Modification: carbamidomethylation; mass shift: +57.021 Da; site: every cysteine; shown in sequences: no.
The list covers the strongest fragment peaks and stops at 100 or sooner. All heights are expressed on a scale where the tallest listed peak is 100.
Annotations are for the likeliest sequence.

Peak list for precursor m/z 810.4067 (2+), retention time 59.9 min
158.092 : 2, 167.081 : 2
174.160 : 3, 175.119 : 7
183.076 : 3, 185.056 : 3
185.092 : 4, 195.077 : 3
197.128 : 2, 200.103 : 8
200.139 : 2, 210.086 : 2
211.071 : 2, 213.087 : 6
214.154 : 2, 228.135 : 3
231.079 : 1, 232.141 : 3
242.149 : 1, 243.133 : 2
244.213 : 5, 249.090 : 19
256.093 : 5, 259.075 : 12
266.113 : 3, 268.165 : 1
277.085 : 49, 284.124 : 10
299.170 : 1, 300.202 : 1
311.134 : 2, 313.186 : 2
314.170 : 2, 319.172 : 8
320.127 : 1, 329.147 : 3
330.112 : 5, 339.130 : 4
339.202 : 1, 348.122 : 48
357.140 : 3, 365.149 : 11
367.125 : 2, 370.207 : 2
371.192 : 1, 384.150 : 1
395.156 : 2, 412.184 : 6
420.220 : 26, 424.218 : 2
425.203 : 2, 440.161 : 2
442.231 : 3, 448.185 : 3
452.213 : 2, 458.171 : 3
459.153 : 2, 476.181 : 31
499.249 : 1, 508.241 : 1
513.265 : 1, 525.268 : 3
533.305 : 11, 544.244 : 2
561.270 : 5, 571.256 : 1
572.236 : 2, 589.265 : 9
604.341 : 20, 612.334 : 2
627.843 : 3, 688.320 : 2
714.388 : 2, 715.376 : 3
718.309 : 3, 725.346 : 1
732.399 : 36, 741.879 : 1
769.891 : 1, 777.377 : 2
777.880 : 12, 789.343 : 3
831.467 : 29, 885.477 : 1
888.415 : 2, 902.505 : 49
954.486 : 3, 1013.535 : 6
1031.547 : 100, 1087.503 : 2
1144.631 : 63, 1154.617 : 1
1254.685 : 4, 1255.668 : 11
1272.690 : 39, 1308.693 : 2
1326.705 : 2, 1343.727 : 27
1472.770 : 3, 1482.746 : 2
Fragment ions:
y1 175.119
y2 232.141
y3 319.172
y4 420.220
y5 533.305
y6 604.341
y7 732.399
y8 831.467
y9 902.505
y10 1031.547
y11 1144.631
y12 1272.690
y13 1343.727
y14 1472.770
b2 277.085
b3 348.122
b4 476.181
b5 589.265
b6 718.309
b7 789.343
b8 888.415
b10 1087.503
y1-NH3 158.092
y7-H2O 714.388
y7-NH3 715.376
y9-NH3 885.477
y10-H2O 1013.535
y12-H2O 1254.685
y12-NH3 1255.668
y12-H2O 2+ 627.843
y13-NH3 1326.705
b2-CH4SO 213.087
b2-H2O 259.075
b3-CH4SO 284.124
b3-H2O 330.112
b4-CH4SO 412.184
b4-H2O 458.171
b4-NH3 459.153
b5-CH4SO 525.268
b5-H2O 571.256
b5-NH3 572.236
b7-CH4SO 725.346
a2 249.090
a3 320.127
a4 448.185
a5 561.270
int(AQ) 200.103
int(VQ-CO) 200.139
int(QI-CO) 214.154
int(VQ) 228.135
int(QI) 242.149
int(IE) 243.133
int(AVQ) 299.170
int(EAQ-H2O) 311.134
int(AQI) 313.186
int(IEA) 314.170
int(EAQ) 329.147
int(AVQA) 370.207
int(QIE) 371.192
int(EAQI) 442.231
Candidate sequences: {"M(+15.99)EAQIEAVQAITSGR": 0.99}
Formula: C66H114N20O25S
Calculated monoisotopic mass: 1618.7985 Da
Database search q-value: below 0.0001
Source protein: Proteasome regulatory subunit, putative (EHI_005870, C4M2M2)
Protein's organism: Entamoeba histolytica

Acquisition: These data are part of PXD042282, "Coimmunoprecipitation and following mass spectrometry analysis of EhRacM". The sample derives from Entamoeba histolytica HM-1:IMSS. Recorded for this sample: strain: HM-1:IMSS; material: trophozoites; genotype: HA-EhRacM overexpression; treatment: DSP crosslinking; medium: BIS medium; extract: anti-HA co-immunoprecipitation eluate. Digestion was done with trypsin. Source instrument: Orbitrap Fusion Lumos.